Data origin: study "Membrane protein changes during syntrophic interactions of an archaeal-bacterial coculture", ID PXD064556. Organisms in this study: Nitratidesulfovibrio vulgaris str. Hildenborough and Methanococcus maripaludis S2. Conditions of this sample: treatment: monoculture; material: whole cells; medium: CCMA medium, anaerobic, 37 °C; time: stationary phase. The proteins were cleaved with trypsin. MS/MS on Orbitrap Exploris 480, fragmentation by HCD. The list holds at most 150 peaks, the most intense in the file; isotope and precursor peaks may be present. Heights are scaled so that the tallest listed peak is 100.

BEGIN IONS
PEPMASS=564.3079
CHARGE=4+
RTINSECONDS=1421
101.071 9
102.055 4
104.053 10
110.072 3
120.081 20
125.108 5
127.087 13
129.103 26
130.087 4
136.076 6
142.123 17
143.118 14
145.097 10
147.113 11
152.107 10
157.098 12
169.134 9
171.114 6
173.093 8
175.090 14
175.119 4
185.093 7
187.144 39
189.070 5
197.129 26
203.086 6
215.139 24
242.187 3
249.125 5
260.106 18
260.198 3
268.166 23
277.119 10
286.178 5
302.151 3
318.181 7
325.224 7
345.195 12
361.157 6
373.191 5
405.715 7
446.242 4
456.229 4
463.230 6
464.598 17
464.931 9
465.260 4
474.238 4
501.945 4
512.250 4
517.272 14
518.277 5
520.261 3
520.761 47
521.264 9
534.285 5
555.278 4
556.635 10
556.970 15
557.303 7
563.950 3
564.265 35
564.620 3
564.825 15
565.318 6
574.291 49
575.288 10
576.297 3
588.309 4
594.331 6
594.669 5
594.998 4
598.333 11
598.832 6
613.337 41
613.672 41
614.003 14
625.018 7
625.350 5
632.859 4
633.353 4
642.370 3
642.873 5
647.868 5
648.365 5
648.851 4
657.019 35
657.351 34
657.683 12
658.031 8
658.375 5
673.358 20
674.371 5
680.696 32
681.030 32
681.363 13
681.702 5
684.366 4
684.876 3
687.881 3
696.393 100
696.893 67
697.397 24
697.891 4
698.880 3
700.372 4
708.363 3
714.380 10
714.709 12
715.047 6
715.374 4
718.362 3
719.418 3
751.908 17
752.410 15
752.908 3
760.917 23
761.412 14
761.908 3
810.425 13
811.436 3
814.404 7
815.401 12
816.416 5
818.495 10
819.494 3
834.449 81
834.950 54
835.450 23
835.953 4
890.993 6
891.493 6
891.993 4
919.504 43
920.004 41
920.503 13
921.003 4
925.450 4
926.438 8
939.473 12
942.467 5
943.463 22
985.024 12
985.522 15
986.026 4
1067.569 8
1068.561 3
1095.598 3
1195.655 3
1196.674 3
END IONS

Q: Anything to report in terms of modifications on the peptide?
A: No, nothing to report.

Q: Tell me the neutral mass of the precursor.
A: Neutral mass = 4 × (m/z − 1.00728) = 2253.202 Da.

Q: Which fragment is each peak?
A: 102.055: immonium E; 104.053: immonium M; 110.072: immonium H; 120.081: immonium F; 129.103: internal VG-CO; 143.118: internal GI-CO; 145.097: internal TA-CO; 157.098: internal VG; 171.114: internal GI; 173.093: internal TA; 175.090: internal AM-CO; 175.119: y1; 187.144: a2; 189.070: internal MG; 197.129: b2-H2O; 203.086: internal AM; 215.139: b2; 249.125: internal FE-CO; 260.106: internal AMG; 268.166: b3-H2O; 277.119: internal FE; 286.178: b3; 318.181: internal GIF; 325.224: internal PVK; 361.157: internal TAMG; 373.191: internal AMGI; 405.715: y8²⁺; 446.242: a5; 456.229: b5-H2O; 464.598: y13³⁺; 464.931: y13³⁺ isotope; 474.238: b5; 517.272: y5; 518.277: y5 isotope; 534.285: y10²⁺; 556.635: y15³⁺; 556.970: y15³⁺ isotope; 557.303: y15³⁺ 2nd isotope; 574.291: y6; 594.331: b11²⁺; 598.333: y11²⁺; 598.832: y11²⁺ isotope; 613.337: y17³⁺; 613.672: y17³⁺ isotope; 614.003: y17³⁺ 2nd isotope; 647.868: y12²⁺; 648.365: y12²⁺ isotope; 657.019: y18³⁺; 657.351: y18³⁺ isotope; 657.683: y18³⁺ 2nd isotope; 658.375: b12²⁺; 673.358: y7; 680.696: y19³⁺; 681.030: y19³⁺ isotope; 681.363: y19³⁺ 2nd isotope; 681.702: y19³⁺ 3rd isotope; 687.881: y13-NH3²⁺; 696.393: y13²⁺; 696.893: y13²⁺ isotope; 697.397: y13²⁺ 2nd isotope; 714.380: y20³⁺; 714.709: y20³⁺ isotope; 715.047: y20³⁺ 2nd isotope; 719.418: internal PVKKEH; 751.908: y14-H2O²⁺; 752.410: y14-H2O²⁺ isotope; 752.908: y14-H2O²⁺ 2nd isotope; 760.917: y14²⁺; 761.412: y14²⁺ isotope; 761.908: y14²⁺ 2nd isotope; 810.425: y8; 811.436: y8 isotope; 834.449: y15²⁺; 834.950: y15²⁺ isotope; 835.450: y15²⁺ 2nd isotope; 835.953: y15²⁺ 3rd isotope; 890.993: y16²⁺; 891.493: y16²⁺ isotope; 891.993: y16²⁺ 2nd isotope; 919.504: y17²⁺; 920.004: y17²⁺ isotope; 920.503: y17²⁺ 2nd isotope; 921.003: y17²⁺ 3rd isotope; 939.473: y9; 985.024: y18²⁺; 985.522: y18²⁺ isotope; 986.026: y18²⁺ 2nd isotope; 1067.569: y10; 1195.655: y11

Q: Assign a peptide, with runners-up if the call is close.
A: LTAMGIFEPVKKEHVGPASSR (99%)

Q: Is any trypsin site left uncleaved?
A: Yes, 2; the enzyme did not cut after K11 and K12.

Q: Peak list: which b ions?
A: b2, b3, b5, b11 and b12.

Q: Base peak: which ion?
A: The ion at m/z 696.393 is y13²⁺, corresponding to the last 13 residues (PVKKEHVGPASSR), charge 2+.

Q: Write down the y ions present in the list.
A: y1, y5, y6, y7, y8, y9, y10, y11, y12, y13, y14, y15, y16, y17, y18, y19 and y20.